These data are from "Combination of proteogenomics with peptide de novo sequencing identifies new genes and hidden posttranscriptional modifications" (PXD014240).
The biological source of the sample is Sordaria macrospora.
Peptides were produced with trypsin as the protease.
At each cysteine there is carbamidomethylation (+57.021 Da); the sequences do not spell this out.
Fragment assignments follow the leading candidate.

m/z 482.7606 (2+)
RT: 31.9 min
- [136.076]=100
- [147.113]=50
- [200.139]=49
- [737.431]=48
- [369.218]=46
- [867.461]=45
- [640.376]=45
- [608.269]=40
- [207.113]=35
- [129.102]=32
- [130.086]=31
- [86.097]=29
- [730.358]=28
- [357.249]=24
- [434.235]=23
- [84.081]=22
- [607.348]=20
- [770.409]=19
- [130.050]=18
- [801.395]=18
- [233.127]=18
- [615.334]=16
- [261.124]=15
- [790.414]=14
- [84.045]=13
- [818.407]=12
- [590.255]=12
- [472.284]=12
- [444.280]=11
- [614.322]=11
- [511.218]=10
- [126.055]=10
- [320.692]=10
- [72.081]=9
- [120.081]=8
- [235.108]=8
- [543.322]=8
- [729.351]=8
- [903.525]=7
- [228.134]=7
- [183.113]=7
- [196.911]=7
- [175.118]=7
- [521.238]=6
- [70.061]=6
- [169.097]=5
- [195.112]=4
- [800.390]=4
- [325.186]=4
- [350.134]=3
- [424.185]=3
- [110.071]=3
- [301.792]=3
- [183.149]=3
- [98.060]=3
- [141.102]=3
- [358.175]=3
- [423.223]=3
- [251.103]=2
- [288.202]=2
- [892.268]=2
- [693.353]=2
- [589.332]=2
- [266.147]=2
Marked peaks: 84.081 [K-NH3 immonium]; 86.097 [L/I immonium]; 129.102 [y1-H2O]; 130.086 [y1-NH3]; 136.076 [Y immonium]; 147.113 [y1]; 195.112 [b2]; 233.127 [int(PY-CO)]; 251.103 [int(YS)]; 261.124 [int(PY)]; 357.249 [y3]; 358.175 [b3]; 424.185 [int(PYY)]; 434.235 [y7 2+]; 444.280 [y4]; 511.218 [int(PYYS)]; 521.238 [b4]; 589.332 [y5-H2O]; 590.255 [b5-H2O]; 607.348 [y5]; 608.269 [b5]; 770.409 [y6]; 790.414 [a7]; 800.390 [b7-H2O]; 818.407 [b7]; 867.461 [y7]
Proposed sequence: PPYYSPLK [99%]
Modifications: none | Error: +0.1 ppm | Explained intensity: 54% | Bonds covered: 6 of 7 | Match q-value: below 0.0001 | From protein: NADH-cytochrome b5 reductase (SMACR_03076, A0A8S8ZR34) | Protein positions: 2-9 | Taxon: Sordaria macrospora | Observed mass: 963.507 Da | Order taken from the database: P6-L7
Likely co-fragmented peptide: NLPPAPLSR [z=2] - 175.118 [y1]; 228.134 [b2]; 325.186 [b3]; 472.284 [y4]; 543.322 [y5]; 640.376 [y6]; 737.431 [y7]